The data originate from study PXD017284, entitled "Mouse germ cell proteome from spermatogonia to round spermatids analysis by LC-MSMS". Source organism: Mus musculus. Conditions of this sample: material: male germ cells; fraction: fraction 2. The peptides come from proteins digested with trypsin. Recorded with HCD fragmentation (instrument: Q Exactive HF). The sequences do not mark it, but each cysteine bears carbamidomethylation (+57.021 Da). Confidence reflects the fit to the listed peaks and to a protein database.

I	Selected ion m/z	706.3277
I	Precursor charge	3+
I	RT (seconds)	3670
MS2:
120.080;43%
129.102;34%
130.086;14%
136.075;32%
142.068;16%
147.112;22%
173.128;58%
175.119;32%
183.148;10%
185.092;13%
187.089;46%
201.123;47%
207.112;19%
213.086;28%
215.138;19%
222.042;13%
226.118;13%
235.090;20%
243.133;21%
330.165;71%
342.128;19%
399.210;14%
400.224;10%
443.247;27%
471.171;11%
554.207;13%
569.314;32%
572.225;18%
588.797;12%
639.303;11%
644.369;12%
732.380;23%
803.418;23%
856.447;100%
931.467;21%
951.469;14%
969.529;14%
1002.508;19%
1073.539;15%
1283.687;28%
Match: MMPDEETPLAAQAYGLSHR
Confidence: near certain, 99%
Modified residues: none
Error: -5.0 ppm
Bond coverage: 9 of 18
Protein's organism: Mus musculus
Measured neutral mass: 2115.961 Da
Peptide ends: one end was not made by the enzyme
Residues the ladder does not order: M1-T7, P8-L9, G15-L16, S17-H18
Fragment annotation: 175.119 (y1); 569.314 (y5); 136.075 (imm Y); 1283.687 (y12); 732.380 (y6); 803.418 (y7); 931.467 (y8); 235.090 (a2); 342.128 (b3-H2O); 1002.508 (y9); 1073.539 (y10); 399.210 (y3); 471.171 (int PDEE)